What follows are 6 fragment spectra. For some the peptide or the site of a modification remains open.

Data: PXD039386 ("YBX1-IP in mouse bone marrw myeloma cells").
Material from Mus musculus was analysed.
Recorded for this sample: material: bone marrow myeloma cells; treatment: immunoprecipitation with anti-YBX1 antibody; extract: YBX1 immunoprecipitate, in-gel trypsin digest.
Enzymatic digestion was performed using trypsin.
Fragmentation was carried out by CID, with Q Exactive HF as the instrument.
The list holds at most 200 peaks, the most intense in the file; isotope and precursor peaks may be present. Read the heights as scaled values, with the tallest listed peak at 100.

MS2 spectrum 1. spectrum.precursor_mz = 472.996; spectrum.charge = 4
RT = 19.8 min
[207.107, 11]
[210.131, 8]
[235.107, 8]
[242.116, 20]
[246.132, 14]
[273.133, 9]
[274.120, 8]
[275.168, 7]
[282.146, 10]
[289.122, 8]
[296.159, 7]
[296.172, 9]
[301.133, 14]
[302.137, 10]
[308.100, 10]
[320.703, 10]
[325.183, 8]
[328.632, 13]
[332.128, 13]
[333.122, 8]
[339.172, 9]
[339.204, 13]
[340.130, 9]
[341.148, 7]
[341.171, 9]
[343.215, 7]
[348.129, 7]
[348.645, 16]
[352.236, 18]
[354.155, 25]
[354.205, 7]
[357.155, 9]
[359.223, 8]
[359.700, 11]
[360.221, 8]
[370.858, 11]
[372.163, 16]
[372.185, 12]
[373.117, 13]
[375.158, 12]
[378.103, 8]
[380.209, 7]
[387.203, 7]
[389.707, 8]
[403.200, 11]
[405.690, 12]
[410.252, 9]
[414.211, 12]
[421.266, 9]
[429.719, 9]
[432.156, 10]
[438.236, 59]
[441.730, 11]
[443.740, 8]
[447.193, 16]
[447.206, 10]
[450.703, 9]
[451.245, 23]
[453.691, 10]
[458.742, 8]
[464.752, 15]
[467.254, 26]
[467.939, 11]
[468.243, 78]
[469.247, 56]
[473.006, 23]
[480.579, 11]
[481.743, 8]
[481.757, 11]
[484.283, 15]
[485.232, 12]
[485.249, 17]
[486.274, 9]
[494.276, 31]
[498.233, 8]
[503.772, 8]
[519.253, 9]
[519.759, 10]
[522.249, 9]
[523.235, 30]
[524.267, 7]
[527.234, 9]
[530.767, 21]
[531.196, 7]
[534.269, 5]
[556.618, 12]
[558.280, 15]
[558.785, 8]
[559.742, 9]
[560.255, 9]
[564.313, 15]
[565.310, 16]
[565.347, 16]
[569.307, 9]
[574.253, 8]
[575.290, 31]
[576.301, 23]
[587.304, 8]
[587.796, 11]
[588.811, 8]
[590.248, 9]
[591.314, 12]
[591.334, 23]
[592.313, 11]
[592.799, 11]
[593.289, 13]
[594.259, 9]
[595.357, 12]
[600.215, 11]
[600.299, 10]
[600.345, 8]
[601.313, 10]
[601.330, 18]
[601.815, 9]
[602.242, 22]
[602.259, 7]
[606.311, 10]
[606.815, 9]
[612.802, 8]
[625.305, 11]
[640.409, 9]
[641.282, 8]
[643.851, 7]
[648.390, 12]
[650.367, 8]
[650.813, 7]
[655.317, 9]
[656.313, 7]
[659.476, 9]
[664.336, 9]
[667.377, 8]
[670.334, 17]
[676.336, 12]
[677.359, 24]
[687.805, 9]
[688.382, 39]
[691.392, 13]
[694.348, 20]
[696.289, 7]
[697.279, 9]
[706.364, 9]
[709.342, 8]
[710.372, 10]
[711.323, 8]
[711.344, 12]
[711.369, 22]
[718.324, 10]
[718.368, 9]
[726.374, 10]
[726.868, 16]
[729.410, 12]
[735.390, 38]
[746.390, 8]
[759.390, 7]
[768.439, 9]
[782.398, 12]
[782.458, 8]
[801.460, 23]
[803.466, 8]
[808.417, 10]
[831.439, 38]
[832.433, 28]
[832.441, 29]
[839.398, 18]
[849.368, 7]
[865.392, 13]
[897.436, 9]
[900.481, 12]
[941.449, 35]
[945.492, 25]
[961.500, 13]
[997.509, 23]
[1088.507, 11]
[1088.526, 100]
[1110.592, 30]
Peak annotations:
m/z 1088.526: b9
m/z 468.243: b4-NH3
m/z 438.236: y4
m/z 688.382: y6
m/z 575.290: y5
m/z 801.460: y7
m/z 694.348: y12-NH3++
m/z 352.236: b3-H2O
m/z 464.752: b8++
m/z 558.280: y5-NH3
m/z 961.500: y8
m/z 595.357: b5-H2O
m/z 592.799: b10-NH3++
m/z 726.374: b12++
m/z 601.313: b10++
m/z 601.815: b10++ isotope
m/z 667.377: b6-NH3
m/z 524.267: int(C(cam)IIH)
m/z 275.168: y3
Proposed peptide: QLKDKAD(-h2o)FC(cam)IIHYAGK, speculative; or QLKD(-h2o)KADFC(cam)IIHYAGK, speculative

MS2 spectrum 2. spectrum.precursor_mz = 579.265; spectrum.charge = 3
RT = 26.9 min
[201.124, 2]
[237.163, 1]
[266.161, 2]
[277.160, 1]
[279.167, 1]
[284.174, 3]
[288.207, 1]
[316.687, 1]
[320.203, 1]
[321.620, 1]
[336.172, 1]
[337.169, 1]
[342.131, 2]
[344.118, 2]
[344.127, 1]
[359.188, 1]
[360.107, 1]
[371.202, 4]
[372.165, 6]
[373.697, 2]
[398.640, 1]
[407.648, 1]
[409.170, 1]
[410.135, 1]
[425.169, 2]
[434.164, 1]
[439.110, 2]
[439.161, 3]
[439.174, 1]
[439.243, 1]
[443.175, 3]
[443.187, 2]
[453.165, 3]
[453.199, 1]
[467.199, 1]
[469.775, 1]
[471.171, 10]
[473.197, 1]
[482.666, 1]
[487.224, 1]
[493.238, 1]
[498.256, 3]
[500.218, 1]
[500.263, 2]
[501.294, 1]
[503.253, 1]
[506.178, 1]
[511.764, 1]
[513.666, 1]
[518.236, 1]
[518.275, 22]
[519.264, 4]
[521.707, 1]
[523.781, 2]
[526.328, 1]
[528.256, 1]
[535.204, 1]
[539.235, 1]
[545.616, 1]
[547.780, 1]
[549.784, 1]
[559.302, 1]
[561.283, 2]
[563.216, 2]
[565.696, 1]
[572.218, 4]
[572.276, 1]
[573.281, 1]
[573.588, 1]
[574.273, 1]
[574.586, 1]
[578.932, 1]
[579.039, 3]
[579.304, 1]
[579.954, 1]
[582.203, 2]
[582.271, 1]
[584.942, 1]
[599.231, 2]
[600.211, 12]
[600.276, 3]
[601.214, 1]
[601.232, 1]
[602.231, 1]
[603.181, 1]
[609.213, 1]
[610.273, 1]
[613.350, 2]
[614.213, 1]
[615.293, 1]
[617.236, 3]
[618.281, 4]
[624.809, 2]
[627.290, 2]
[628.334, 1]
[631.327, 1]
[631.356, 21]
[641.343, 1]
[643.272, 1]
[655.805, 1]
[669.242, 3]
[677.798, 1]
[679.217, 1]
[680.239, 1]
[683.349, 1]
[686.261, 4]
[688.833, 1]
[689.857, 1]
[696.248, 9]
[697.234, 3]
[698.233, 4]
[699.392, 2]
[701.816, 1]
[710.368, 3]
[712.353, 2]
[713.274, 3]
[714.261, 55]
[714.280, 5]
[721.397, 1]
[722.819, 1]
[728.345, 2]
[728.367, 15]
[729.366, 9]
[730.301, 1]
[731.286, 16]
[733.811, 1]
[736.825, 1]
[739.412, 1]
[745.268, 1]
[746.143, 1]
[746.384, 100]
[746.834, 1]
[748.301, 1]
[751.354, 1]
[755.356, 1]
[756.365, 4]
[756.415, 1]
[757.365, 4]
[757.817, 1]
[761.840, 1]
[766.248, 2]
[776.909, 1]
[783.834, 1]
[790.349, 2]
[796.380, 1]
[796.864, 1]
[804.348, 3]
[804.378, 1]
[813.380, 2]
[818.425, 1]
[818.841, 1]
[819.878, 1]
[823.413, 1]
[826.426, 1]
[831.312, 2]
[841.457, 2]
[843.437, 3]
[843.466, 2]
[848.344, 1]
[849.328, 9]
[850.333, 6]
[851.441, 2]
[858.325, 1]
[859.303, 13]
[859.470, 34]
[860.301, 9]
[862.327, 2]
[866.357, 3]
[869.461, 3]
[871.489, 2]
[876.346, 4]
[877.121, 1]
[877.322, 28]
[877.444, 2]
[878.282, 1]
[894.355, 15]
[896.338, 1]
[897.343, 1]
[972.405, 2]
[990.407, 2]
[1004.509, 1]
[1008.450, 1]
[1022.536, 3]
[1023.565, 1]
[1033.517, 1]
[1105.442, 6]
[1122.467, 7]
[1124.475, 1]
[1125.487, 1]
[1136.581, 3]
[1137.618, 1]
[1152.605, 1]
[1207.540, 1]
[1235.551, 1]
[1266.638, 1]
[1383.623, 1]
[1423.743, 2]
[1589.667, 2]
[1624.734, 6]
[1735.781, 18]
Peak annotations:
m/z 746.384: y6
m/z 714.261: b6
m/z 859.470: y7
m/z 877.322: b7
m/z 518.275: y4
m/z 631.356: y5
m/z 1735.781: prec
m/z 728.367: y6-H2O
m/z 859.303: b7-H2O
m/z 600.211: b5-NH3
m/z 471.171: b4-NH3
m/z 696.248: b6-H2O
m/z 849.328: a7
m/z 729.366: y6-H2O isotope
m/z 860.301: b7-H2O isotope
m/z 1105.442: b9
m/z 850.333: a7 isotope
m/z 372.165: int(FSH)
m/z 371.202: y3
m/z 686.261: a6
m/z 617.236: b5
m/z 1022.536: y8
m/z 284.174: y2
m/z 804.348: y13++
m/z 697.234: b6-NH3
m/z 439.161: b7++
m/z 990.407: b8
m/z 1589.667: b13
m/z 500.263: y4-H2O
m/z 373.697: y6++
m/z 599.231: b5-H2O
m/z 266.161: y2-H2O
m/z 841.457: y7-H2O
m/z 342.131: b3-NH3
m/z 972.405: b8-H2O
m/z 613.350: y5-H2O
m/z 624.809: y10++
m/z 511.764: y8++
m/z 573.588: prec-NH3+++
m/z 601.214: b5-NH3 isotope
m/z 360.107: int(DDE)
m/z 1004.509: y8-H2O
m/z 746.834: y12++
m/z 503.253: y8-NH3++
Proposed peptide: KDDEEN(-nh3)YLDLFSHK, tentative

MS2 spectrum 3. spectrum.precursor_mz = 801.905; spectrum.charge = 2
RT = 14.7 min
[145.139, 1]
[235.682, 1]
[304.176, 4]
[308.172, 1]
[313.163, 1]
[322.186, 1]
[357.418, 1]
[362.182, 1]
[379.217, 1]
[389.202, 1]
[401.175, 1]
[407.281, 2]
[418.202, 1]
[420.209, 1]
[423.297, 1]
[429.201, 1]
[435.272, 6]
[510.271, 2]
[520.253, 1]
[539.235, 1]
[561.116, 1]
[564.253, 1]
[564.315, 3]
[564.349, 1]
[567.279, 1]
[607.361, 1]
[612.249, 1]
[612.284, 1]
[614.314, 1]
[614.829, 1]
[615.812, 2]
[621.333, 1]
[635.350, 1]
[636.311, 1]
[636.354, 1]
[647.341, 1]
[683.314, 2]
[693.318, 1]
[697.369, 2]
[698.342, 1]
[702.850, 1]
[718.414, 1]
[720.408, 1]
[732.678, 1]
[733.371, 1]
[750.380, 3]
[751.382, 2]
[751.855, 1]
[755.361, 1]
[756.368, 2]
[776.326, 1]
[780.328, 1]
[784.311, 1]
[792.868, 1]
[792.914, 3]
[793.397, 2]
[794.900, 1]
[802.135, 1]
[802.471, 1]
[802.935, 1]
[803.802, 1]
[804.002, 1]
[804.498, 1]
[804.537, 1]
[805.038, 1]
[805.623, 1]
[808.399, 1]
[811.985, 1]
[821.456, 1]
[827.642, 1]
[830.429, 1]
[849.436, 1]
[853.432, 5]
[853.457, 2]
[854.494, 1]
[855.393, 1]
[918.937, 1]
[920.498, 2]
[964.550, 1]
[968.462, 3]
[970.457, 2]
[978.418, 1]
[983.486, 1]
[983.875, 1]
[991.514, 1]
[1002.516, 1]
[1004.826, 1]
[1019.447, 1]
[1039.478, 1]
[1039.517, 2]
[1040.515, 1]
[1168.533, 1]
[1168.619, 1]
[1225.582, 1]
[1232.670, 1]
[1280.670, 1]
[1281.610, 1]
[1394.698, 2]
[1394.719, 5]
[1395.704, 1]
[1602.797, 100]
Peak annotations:
m/z 1602.797: prec
m/z 435.272: b4
m/z 853.432: y7
m/z 304.176: b3-H2O
m/z 564.315: b5
m/z 968.462: y8
m/z 750.380: b7
m/z 683.314: y5
m/z 920.498: b9
m/z 793.397: prec-NH3++
m/z 1394.698: y12
m/z 751.382: b7 isotope
m/z 1281.610: y11
m/z 520.253: y9++
m/z 849.436: b8
m/z 733.371: y13++
m/z 401.175: y3-NH3
m/z 1039.478: y9
m/z 635.350: b6
m/z 612.284: y4
m/z 821.456: a8
m/z 429.201: int(LEAD)
m/z 322.186: b3
m/z 636.354: b6 isotope
m/z 418.202: y3
m/z 1168.533: y10
m/z 991.514: b10
m/z 1395.704: y12 isotope
Proposed peptide: HALLEADVAAH(cam)QDR, fair

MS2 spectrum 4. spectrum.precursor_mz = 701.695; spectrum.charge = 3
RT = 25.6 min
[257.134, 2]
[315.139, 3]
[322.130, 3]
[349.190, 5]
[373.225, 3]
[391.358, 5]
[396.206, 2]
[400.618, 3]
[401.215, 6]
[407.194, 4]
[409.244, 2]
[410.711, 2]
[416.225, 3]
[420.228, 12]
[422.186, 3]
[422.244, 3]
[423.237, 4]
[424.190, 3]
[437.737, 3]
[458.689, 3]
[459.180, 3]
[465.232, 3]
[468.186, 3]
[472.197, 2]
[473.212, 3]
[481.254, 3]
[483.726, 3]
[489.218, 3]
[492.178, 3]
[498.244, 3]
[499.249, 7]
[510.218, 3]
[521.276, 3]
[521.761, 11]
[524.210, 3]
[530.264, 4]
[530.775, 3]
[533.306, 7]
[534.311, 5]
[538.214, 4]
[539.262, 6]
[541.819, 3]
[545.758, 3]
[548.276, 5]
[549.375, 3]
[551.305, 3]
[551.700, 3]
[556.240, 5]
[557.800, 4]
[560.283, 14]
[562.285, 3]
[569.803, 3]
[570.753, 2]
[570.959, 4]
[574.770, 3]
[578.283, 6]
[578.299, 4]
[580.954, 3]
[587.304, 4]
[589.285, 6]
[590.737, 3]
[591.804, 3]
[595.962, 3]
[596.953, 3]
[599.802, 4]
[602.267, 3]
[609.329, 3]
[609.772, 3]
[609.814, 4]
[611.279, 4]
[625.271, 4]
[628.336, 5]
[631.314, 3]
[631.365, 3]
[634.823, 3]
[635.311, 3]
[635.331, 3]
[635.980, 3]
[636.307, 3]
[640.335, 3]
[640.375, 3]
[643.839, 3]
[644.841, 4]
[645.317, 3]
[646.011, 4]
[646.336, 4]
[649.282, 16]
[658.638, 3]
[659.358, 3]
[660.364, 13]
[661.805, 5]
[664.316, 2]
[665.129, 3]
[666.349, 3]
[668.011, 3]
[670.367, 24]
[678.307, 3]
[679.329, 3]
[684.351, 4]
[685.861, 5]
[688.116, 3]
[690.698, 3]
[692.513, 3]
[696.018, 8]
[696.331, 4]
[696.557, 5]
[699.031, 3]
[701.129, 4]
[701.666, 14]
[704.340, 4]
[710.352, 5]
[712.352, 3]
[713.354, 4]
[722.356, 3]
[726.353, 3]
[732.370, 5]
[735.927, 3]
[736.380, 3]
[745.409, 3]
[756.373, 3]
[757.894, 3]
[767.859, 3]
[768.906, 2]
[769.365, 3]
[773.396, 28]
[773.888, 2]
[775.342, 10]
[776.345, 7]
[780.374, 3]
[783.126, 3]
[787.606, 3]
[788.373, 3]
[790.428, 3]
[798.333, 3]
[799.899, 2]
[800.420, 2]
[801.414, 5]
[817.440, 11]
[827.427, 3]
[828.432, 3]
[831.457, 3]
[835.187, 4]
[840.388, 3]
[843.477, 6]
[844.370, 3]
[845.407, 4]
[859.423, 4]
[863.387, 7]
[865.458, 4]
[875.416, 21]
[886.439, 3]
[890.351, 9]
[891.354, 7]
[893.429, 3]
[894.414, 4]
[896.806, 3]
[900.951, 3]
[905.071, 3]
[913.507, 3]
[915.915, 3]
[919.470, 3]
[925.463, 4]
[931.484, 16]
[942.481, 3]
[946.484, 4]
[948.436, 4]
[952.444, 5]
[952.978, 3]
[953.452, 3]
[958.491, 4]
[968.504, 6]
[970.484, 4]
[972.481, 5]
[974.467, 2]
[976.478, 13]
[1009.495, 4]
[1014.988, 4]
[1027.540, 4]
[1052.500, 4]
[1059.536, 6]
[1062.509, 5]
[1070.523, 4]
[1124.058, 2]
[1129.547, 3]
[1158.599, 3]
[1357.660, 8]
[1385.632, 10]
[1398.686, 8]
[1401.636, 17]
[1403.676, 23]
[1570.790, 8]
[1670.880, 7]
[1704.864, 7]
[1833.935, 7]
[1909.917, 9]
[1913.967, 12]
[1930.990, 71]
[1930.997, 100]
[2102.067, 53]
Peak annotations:
m/z 670.367: y5
m/z 931.484: y7
m/z 420.228: y3
m/z 817.440: y6
m/z 521.761: y8-NH3++
m/z 1570.790: b13
m/z 696.018: prec-NH3+++
m/z 533.306: y4
m/z 1059.536: y8
m/z 732.370: b6
m/z 534.311: y4 isotope
m/z 578.299: b10-NH3++
m/z 970.484: b16-NH3++
m/z 1027.540: b9-NH3
m/z 530.264: y8++
m/z 635.311: b11-NH3++
m/z 521.276: y8-H2O++
m/z 643.839: b11++
m/z 1158.599: y9
m/z 416.225: b7++
m/z 635.331: b11-H2O++ isotope
m/z 634.823: b11-H2O++
m/z 800.420: y6-NH3
Proposed peptide: (cam)-TAPYKNVNVQNFHISWK, tentative; or TAPYK(cam)NVNVQNFHISWK, speculative

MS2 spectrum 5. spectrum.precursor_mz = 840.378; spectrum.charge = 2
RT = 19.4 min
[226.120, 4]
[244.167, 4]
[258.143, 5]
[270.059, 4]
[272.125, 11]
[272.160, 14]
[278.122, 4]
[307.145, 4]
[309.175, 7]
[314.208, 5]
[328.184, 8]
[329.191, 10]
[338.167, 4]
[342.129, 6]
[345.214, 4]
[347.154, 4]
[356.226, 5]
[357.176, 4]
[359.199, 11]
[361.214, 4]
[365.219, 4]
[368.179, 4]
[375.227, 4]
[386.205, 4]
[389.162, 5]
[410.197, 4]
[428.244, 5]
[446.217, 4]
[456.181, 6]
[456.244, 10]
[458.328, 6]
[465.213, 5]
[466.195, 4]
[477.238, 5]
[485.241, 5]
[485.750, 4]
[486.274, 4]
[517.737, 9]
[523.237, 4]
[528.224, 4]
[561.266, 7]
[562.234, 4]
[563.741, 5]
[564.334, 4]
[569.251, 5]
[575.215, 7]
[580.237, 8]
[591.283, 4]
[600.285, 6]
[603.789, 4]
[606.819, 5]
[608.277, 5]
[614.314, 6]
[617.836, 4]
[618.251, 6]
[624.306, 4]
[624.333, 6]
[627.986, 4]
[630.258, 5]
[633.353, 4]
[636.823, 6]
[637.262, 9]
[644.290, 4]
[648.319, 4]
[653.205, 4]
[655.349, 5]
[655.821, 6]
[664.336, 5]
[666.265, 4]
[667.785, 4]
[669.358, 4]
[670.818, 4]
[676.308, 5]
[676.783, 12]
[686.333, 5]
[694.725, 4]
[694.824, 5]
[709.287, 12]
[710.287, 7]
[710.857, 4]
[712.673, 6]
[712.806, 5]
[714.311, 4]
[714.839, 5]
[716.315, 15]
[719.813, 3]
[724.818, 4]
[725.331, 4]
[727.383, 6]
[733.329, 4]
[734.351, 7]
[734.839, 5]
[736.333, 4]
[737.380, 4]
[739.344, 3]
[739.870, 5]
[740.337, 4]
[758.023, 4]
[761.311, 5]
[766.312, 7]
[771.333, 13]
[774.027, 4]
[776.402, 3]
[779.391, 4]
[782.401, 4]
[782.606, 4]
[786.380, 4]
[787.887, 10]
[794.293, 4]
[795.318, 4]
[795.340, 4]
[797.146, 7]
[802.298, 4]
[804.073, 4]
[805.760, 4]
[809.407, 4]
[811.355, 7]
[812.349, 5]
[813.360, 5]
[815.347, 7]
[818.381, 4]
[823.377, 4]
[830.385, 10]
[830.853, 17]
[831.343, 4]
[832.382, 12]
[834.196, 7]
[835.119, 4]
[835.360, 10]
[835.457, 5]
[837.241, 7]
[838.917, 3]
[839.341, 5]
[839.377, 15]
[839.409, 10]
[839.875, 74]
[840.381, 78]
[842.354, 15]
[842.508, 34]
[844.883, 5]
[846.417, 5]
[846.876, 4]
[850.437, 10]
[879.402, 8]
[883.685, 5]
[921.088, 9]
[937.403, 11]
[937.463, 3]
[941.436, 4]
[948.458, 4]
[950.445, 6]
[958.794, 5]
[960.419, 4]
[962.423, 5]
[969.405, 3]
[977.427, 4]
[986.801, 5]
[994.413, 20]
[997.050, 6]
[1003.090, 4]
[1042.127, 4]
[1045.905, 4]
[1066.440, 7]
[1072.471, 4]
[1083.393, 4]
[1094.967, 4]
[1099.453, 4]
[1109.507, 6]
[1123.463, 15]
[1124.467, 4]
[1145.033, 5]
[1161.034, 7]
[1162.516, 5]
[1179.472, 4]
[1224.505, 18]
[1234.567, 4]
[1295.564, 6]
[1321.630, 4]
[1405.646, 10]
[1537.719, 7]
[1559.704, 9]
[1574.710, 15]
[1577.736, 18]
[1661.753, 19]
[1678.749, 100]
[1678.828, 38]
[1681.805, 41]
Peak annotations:
m/z 994.413: y8
m/z 1224.505: y10
m/z 1123.463: y9
m/z 676.783: y11++
m/z 456.244: b4
m/z 580.237: y5
m/z 328.184: b3
m/z 766.312: y6
m/z 465.213: y4
m/z 686.333: b6
m/z 733.329: y12++
m/z 667.785: y11-H2O++
m/z 307.145: y2
m/z 1124.467: y9 isotope
m/z 562.234: y9++
m/z 724.818: y12-NH3++
Proposed peptide: VDIQTEDLE(cam)DGTC(cam)K, speculative; or VDIQTEDLED(cam)GTC(cam)K, speculative

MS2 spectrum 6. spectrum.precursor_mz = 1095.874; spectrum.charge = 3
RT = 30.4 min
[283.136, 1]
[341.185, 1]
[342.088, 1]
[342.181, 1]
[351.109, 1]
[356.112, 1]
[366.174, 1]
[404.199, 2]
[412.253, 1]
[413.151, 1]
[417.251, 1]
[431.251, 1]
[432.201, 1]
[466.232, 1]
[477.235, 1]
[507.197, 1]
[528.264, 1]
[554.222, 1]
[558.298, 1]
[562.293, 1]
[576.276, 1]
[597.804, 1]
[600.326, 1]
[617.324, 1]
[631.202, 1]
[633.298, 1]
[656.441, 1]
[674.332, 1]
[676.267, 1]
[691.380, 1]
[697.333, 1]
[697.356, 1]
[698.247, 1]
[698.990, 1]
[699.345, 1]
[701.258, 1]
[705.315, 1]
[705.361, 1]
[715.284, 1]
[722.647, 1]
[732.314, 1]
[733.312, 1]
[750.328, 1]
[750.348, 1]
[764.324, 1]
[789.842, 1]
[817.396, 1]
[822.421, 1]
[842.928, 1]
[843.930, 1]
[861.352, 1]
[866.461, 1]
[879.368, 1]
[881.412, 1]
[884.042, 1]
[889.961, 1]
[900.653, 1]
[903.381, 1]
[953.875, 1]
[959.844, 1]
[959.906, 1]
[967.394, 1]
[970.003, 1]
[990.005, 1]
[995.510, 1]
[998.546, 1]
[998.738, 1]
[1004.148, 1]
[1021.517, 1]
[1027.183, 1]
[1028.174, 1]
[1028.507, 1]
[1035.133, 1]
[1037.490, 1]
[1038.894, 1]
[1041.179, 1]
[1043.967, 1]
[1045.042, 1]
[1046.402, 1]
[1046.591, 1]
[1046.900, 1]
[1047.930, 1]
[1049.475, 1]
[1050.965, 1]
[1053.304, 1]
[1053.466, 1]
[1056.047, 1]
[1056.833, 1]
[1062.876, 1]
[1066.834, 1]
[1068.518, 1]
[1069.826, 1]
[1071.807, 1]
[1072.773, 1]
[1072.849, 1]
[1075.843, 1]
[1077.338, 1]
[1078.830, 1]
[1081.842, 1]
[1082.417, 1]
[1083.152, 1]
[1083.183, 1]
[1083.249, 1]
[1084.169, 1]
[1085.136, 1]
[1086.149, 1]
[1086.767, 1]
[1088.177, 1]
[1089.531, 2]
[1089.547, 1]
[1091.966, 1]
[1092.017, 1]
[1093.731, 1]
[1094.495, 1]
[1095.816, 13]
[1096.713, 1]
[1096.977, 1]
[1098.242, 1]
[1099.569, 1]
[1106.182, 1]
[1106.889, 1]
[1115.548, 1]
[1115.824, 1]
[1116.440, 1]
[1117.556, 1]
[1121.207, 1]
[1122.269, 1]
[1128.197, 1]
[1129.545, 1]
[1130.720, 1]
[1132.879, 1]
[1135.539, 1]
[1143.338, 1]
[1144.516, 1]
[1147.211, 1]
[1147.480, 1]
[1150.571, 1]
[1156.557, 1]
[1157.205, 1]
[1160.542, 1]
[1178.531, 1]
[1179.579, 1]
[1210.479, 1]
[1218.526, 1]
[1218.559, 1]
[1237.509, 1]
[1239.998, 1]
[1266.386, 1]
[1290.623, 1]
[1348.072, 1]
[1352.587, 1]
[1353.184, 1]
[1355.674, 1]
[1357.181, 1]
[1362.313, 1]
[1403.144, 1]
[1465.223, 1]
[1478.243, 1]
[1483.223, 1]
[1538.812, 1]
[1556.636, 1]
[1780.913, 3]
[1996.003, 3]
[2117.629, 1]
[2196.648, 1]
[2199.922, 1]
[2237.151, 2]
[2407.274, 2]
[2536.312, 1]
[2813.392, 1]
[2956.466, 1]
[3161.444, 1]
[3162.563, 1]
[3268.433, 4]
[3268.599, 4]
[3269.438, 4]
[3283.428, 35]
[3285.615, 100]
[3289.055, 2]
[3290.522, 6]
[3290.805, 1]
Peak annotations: no ion series assigned
Proposed peptide: no peptide assigned